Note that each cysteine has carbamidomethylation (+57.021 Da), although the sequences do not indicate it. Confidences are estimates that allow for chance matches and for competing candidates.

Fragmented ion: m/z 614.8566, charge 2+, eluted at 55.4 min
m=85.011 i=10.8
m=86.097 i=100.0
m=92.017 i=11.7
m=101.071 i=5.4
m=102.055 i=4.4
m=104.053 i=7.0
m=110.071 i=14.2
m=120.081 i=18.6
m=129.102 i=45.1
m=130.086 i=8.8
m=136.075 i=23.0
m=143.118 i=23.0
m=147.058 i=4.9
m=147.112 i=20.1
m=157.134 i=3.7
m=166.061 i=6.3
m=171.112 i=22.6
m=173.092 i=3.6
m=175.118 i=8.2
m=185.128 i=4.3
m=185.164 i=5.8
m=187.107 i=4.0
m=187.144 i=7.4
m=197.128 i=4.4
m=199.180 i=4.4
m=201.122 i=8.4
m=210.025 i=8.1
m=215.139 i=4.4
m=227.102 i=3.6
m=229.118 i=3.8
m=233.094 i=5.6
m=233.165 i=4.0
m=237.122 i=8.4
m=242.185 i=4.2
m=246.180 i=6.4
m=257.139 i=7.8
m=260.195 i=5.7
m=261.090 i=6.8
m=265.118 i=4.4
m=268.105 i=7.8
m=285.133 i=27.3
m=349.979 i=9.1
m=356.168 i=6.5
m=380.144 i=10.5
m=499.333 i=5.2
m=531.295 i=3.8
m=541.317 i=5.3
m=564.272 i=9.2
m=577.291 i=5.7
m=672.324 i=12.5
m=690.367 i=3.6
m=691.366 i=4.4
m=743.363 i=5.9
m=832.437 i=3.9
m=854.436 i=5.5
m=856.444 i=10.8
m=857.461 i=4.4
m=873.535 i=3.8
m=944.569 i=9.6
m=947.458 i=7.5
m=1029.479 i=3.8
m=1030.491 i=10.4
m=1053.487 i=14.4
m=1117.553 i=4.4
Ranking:
1. FHASVNLSILK (99%)
Precursor mass error: +0.9 ppm; Share of listed intensity explained: 43%; Bond coverage: 5 of 10; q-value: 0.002; Precursor neutral mass: 1227.699 Da; Stretches of unproven order: S4-I9
Assigned peaks:
imm L/I 86.097
imm H 110.071
imm F 120.081
y1-H2O 129.102
y1-NH3 130.086
y1 147.112
y2-H2O 242.185
a2 257.139
y2 260.195
b2 285.133
b3 356.168
y10²⁺ 541.317
y8 873.535
y9 944.569

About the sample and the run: Conditions of this sample: organism: human gut metagenome; material: feces; clinical group: healthy; extract: protein fraction from sequential DNA/RNA/protein extraction, in-gel tryptic digest. The protease here was trypsin. Spectra from Q Exactive HF.